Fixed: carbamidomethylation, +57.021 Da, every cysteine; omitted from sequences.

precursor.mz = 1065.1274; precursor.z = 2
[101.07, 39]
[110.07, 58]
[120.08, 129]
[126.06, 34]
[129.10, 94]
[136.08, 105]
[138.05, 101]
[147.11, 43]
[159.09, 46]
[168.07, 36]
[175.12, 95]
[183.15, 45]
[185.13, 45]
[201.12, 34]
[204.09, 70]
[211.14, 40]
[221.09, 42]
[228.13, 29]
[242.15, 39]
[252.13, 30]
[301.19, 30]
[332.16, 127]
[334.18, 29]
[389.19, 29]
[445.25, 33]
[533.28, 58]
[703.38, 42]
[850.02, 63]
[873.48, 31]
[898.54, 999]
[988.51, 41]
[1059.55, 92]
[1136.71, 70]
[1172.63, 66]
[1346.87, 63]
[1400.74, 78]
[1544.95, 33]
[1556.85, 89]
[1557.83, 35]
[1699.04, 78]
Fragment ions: 101.07 is imm Q | 136.08 is imm Y | 175.12 is y1 | 183.15 is internal LP-CO | 211.14 is internal LP | 221.09 is b2 | 228.13 is internal NL | 242.15 is internal LQ | 252.13 is internal PPG | 334.18 is b3 | 850.02 is y16++ | 898.54 is y17++ | 1136.71 is y10 | 1544.95 is y14 | 1699.04 is y16
Top candidate: GYLPPGPTPLPLLGNLLQLR
Confidence: 0.90
Mods: none
Elemental formula: C101H165N25O25
Calculated monoisotopic mass: 2128.2408 Da
From protein: Cytochrome P450 2S1 (Cyp2s1, Q9DBX6)
Location: 31-50
Protein's organism: Mus musculus
Precursor neutral mass: 2128.240 Da
Order not shown by the fragments: G1-Y2, P5-G6, P7-L10, P11-L19

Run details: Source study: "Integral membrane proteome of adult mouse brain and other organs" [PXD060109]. Sample organism: Mus musculus. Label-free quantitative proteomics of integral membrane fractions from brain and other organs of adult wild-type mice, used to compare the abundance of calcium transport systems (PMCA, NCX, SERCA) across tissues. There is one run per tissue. Recorded for this sample: genotype: wild type; material: lung; extract: integral membrane fraction (carbonate-extracted); time: adult. Digestion protease: trypsin.